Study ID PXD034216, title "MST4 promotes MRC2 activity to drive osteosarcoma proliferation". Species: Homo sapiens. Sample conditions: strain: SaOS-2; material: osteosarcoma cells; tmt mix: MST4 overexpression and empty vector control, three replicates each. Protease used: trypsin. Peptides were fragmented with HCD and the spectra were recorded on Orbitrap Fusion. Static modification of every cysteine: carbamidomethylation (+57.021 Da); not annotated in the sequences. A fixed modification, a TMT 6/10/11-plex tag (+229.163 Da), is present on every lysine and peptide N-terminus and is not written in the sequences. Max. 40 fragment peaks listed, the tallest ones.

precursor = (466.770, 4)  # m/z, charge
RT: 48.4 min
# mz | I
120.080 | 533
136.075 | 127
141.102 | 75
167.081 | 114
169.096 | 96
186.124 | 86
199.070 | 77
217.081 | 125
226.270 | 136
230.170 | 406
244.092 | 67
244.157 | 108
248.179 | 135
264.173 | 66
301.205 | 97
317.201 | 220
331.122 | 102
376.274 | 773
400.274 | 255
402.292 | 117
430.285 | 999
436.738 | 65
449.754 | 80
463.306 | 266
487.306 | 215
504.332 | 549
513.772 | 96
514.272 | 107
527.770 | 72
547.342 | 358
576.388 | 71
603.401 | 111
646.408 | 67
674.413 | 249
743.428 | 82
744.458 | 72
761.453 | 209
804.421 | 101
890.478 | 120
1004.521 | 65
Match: SLPFSENVSAVQK
Certainty: confident, 99%
Not ruled out: none
Mods: only the fixed ones | Bonds covered: 7 of 12 | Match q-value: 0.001 | From protein: Serine/threonine-protein kinase N2 (PKN2, Q16513) | Observed mass: 1863.051 Da | Order not fixed by the main ion series: P3-E6, V8-A10
Peak assignments:
- 376.27: y(1)
- 504.33: y(2)
- 603.40: y(3)
- 317.20: b(1)
- 430.29: b(2)
- 890.48: b(6)
- 1004.52: b(7)
- 487.31: y(2)-NH3
- 244.16: y(2)-NH3++
- 743.43: b(5)-H2O
- 402.29: a(2)
- 199.07: int. SE-H2O
- 217.08: int. SE
- 244.09: int. EN
- 331.12: int. SEN
- 120.08: imm(F)
- 230.17: cleaved tag